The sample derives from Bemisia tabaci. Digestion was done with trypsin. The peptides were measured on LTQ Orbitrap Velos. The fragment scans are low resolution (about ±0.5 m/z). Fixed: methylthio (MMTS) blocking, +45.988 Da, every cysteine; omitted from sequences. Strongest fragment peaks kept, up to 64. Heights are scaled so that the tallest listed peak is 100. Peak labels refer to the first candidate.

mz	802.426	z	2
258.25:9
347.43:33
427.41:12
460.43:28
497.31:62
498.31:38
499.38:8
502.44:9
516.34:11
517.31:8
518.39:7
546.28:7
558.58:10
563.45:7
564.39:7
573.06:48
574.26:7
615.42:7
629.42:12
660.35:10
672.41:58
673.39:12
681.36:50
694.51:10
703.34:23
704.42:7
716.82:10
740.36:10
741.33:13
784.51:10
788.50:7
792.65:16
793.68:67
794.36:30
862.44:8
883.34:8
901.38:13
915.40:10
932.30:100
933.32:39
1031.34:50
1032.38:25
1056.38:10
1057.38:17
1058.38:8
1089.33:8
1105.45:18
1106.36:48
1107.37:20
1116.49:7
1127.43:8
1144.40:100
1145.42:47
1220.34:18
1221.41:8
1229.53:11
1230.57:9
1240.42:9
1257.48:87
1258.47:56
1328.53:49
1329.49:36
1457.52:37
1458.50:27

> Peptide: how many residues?
14 residues in total.

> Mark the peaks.
546.28	a5
573.06	y5
629.42	b11²⁺
672.41	y6
673.39	y6 13C
703.34	b6
704.42	b6 13C
793.68	precursor-H2O²⁺
883.34	y8-H2O
901.38	y8
915.40	b8-NH3
932.30	b8
933.32	b8 13C
1031.34	b9
1032.38	b9 13C
1116.49	a10
1127.43	b10-NH3
1144.40	b10
1145.42	b10 13C
1229.53	a11
1240.42	b11-NH3
1257.48	b11
1258.47	b11 13C
1328.53	b12
1329.49	b12 13C
1457.52	b13
1458.50	b13 13C

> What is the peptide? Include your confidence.
RNVFGENDVLIAEK
Confidence in the match: 99%

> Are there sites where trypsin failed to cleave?
Missed cleavage count: 1; located after R1.